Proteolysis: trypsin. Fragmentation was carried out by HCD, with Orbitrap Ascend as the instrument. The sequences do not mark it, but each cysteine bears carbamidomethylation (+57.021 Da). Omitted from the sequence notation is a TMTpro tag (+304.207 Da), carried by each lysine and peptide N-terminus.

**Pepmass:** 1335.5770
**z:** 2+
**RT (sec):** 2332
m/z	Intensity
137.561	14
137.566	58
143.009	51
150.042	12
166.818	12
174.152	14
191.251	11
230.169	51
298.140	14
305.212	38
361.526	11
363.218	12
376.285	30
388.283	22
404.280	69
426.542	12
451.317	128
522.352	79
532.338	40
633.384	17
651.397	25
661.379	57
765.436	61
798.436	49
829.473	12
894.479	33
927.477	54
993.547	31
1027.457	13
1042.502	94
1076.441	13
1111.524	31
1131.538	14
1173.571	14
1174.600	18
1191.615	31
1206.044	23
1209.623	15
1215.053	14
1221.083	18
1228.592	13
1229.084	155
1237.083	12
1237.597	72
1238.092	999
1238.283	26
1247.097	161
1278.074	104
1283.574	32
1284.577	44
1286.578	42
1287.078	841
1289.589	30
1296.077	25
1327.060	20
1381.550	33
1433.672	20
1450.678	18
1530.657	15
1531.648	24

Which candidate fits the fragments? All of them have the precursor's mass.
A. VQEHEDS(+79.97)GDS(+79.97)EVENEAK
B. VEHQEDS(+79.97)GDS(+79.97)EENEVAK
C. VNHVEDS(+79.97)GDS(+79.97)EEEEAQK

Candidate A.

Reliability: 99%
What each peak is: intact tag (305.212); a1+ (376.285); b1+ (404.280); y1+ (451.317); y2+ (522.352); b2+ (532.338); a3+ (633.384); y3+ (651.397); b3+ (661.379); y4+ (765.436); b4+ (798.436); y5+ (894.479); b5+ (927.477); y6+ (993.547); b6+ (1042.502); b7-H3PO4+ (1111.524); y8-H3PO4+ (1191.615); b9-H3PO4+ (1283.574); b9-H3PO4+ iso1 (1284.577); parent-H3PO4++ (1286.578); y8+ (1289.589); parent-NH3++ (1327.060); b9+ (1381.550); y11-H3PO4+ (1530.657); y11-H3PO4+ iso1 (1531.648)